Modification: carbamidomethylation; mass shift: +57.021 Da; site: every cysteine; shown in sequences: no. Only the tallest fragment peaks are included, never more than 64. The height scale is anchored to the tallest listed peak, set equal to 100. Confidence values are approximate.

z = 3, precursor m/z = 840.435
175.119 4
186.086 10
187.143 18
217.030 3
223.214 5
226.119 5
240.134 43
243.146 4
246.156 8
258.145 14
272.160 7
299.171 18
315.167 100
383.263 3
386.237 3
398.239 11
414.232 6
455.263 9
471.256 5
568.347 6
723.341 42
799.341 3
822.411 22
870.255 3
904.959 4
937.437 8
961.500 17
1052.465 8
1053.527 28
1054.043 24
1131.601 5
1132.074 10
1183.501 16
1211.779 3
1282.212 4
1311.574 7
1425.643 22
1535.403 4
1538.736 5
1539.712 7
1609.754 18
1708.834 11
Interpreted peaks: 175.119 y1 +R | 246.156 y2 +A | 723.341 y6 | 822.411 y7 +V | 937.437 y8 +D | 1052.465 y9 +D | 1183.501 y10 +M | 1425.643 y12 +NK | 1538.736 y13 +L | 1609.754 y14 +A | 1708.834 y15 +V | 1053.527 y19 2+ | 258.145 b2 +[Carbamyl]-TL | 315.167 b3 +G | 414.232 b4 +V | 471.256 b5 +G | 240.134 b2-H2O | 386.237 a4 | 186.086 internal GQ | 243.146 internal NK | 299.171 internal GQI | 383.263 internal IVVA | 398.239 internal VGQI
Ranked matches:
1. [Carbamyl]-TLGVGQIVVALNKMDDVGYQEAR (0.90)
Modifications: carbamylation on the N-terminus
Formula: C108H179N31O36S
Intensity explained: 74%
Bond coverage: 15 of 22
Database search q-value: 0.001
Measured neutral mass: 2518.283 Da
Residues the ladder does not order: T1-L2, Q6-V8, N12-K13, G18-E21

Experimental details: The sample was obtained from Nitrososphaera viennensis EN76. Recorded for this sample: strain: EN76; material: cells; treatment: copper limitation (TETA chelator); time: 13 days; extract: TRIzol protein extract. Enzyme used for proteolysis: trypsin. Acquisition was done on Q Exactive Plus. Fragments with a clear isotope pattern were recalculated as singly charged ions.